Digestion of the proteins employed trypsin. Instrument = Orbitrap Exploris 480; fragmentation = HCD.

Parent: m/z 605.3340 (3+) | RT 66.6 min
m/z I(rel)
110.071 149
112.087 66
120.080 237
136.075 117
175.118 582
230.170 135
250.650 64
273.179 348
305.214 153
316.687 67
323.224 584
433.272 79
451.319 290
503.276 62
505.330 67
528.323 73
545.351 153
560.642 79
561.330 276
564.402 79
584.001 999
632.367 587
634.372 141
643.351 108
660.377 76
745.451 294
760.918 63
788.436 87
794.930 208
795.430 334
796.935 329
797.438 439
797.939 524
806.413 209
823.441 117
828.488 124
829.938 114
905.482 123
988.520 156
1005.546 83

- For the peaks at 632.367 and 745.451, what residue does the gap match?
  It works out to 113.084, which fits leucine or isoleucine (L/I) (residue mass 113.084).

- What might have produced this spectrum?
  [TMTpro]-GAAGALM[Oxidation]VYDITRR, 0.99

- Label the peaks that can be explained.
  y1 175.12
y4 545.35
y4²⁺ 273.18
y5 660.38
y6 823.44
b2 433.27
b4 561.33
b5 632.37
b6 745.45
y4-NH3 528.32
y5-NH3 643.35
y6-NH3 806.41
y7-NH3 905.48
y8-CH4SO 1005.55
b7-CH4SO 828.49
precursor-CH4SO³⁺ 584.00
R-NH3 immonium 112.09
Y immonium 136.08
tag ion 305.21

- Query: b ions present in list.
  b2, b4, b5 and b6.

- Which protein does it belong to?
  Ras-related protein Rab-14 (RAB14, P61106), residues 83 to 96.

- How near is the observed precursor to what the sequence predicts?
  The mass error is -2.2 ppm, as the calculated m/z is 605.3353.